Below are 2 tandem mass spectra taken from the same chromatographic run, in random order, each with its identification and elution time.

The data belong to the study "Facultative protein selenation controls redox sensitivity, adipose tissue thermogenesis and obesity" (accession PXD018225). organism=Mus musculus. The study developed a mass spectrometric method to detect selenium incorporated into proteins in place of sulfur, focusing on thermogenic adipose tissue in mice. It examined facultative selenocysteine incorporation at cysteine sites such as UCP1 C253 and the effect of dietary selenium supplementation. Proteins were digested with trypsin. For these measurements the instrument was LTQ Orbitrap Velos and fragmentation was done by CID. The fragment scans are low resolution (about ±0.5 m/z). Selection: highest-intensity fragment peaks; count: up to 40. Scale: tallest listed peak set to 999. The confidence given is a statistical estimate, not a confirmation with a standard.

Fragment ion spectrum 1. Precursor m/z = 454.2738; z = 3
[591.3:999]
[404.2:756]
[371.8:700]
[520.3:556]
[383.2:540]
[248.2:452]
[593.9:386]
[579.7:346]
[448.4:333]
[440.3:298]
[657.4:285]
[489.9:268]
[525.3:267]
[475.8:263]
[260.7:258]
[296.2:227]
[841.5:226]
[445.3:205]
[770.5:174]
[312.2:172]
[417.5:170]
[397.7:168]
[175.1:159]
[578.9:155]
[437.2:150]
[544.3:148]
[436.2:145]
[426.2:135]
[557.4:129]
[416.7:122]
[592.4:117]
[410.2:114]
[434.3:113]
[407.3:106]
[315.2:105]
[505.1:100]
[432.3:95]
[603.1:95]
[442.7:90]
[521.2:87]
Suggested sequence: [TMT6plex]-LNSLIAHAHR
Conf.: confident
Ions assigned: 591.3 -> y5; 520.3 -> y4; 383.2 -> y3; 593.9 -> b9²⁺; 448.4 -> parent-H2O³⁺; 657.4 -> b4; 489.9 -> b7²⁺; 525.3 -> b8²⁺; 260.7 -> y4²⁺; 296.2 -> y5²⁺; 841.5 -> b6; 770.5 -> b5; 312.2 -> y2; 175.1 -> y1; 544.3 -> b3; 592.4 -> y5 iso1; 315.2 -> a1; 521.2 -> y4 iso1
Elution time: 36.7 minutes

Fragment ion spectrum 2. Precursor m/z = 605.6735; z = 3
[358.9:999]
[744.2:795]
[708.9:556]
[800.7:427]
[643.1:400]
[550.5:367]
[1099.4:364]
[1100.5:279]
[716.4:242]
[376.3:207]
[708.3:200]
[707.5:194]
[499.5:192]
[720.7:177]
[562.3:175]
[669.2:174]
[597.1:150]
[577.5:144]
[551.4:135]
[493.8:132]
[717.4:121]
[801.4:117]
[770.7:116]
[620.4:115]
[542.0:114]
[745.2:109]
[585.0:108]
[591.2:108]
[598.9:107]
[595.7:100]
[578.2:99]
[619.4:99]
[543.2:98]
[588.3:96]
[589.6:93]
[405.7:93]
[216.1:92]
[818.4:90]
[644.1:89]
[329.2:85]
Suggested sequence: TNLAMMRPALPGWK[TMT6plex]
Conf.: confident
Ions assigned: 358.9 -> y4²⁺; 744.2 -> y11²⁺; 800.7 -> y12²⁺; 643.1 -> y9²⁺; 550.5 -> b10²⁺; 1099.4 -> b10; 1100.5 -> b10 iso1; 716.4 -> y4; 376.3 -> y1; 708.3 -> y10²⁺; 499.5 -> y7²⁺; 720.7 -> b13²⁺; 562.3 -> y2; 577.5 -> y8²⁺; 493.8 -> b9²⁺; 717.4 -> y4 iso1; 598.9 -> b11²⁺; 619.4 -> y3; 216.1 -> b2; 818.4 -> b7; 329.2 -> b3
Elution time: 54.9 minutes